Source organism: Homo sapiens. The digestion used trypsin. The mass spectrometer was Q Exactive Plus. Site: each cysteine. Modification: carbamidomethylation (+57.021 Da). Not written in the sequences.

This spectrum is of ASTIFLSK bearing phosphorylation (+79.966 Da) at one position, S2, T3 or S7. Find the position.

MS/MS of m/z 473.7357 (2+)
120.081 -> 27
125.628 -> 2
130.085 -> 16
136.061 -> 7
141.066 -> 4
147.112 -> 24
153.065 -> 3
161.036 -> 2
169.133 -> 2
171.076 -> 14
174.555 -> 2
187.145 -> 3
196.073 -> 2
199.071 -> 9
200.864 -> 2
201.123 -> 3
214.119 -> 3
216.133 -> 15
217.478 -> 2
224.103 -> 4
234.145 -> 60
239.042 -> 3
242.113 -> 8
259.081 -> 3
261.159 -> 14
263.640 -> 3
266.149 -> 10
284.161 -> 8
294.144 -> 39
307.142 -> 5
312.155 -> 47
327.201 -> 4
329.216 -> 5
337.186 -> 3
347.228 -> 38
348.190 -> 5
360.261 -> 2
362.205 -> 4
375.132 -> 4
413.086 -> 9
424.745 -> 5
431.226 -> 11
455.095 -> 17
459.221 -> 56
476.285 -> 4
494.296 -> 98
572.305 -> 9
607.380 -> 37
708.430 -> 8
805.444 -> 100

Result: site S2, AS(ph)TIFLSK. The modification must be on S2, not on T3, to fit b2 at 239.042 and y6 at 708.430. S2 fits y2 at 234.145, y3 at 347.228 and y4 at 494.296; the alternative, S7, fails to.

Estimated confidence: 99%
Fragment assignments:
mz,ion
120.081,immonium F
130.085,y1-NH3
141.066,b2-H3PO4
147.112,y1
201.123,int LS
216.133,y2-H2O
234.145,y2
239.042,b2
242.113,b3-H3PO4
261.159,int IF
329.216,y3-H2O
347.228,y3
348.190,int FLS
362.205,int TIF
424.745,prec-H3PO4 2+
476.285,y4-H2O
494.296,y4
607.380,y5
708.430,y6